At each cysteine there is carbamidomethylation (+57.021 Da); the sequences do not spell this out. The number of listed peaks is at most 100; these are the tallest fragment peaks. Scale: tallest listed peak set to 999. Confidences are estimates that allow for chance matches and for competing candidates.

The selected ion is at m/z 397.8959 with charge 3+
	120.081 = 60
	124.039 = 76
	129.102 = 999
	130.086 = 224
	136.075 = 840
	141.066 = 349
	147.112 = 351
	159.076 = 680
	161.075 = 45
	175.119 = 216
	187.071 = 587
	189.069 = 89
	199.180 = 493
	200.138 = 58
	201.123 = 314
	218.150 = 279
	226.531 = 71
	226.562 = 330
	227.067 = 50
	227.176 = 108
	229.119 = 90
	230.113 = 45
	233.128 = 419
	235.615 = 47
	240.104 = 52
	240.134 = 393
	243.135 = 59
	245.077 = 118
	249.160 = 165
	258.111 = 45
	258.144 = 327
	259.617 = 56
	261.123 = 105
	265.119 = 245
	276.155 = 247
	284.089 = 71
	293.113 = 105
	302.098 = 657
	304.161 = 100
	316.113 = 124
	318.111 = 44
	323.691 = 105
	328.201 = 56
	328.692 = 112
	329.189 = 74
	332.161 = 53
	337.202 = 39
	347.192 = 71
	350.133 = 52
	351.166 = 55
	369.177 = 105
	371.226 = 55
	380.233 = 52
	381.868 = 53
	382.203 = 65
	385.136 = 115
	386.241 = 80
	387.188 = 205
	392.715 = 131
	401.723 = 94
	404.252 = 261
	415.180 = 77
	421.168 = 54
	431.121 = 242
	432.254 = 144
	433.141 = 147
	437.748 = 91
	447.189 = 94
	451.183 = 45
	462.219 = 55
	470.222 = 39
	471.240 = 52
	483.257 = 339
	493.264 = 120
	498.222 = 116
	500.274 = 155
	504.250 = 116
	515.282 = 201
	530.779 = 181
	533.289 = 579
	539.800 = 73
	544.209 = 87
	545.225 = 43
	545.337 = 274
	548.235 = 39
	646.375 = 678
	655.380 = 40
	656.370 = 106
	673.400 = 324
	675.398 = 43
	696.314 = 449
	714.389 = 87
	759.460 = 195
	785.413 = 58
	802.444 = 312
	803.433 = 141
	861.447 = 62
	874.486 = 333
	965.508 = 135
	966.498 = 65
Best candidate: IIYEQLKER (confidence 99%)
Modifications: none; Formula: C54H90N14O16; Monoisotopic mass: 1190.6659 Da; Mass error: -0.0 ppm; Backbone bonds with an ion: 8 of 8; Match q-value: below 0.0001
Annotated peaks:
* 136.08 = Y immonium
* 175.12 = y1
* 199.18 = a2
* 227.18 = b2
* 304.16 = y2
* 328.20 = y5-H2O 2+
* 328.69 = y5-NH3 2+
* 337.20 = y5 2+
* 371.23 = int. LKE
* 392.72 = y6-H2O 2+
* 401.72 = y6 2+
* 432.25 = y3
* 483.26 = y7 2+
* 500.27 = b8-H2O 2+
* 539.80 = y8 2+
* 545.34 = y4
* 655.38 = y5-H2O
* 656.37 = y5-NH3
* 673.40 = y5
* 785.41 = y6-NH3
* 802.44 = y6
* 965.51 = y7
Further peaks fit a co-eluting peptide: MGEDILEKEK (3+, m/z 397.87): y1 147.11, b2 189.07, y2 276.16, b3 318.11, y3 404.25, b4 433.14, y5 646.38, y6 759.46, y7 874.49

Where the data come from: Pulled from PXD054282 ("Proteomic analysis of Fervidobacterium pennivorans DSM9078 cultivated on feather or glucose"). Sample: Fervidobacterium pennivorans DSM 9078. The sample: strain: DSM 9078; genome: CP003260. The protease here was trypsin. Spectra from Orbitrap Exploris 480.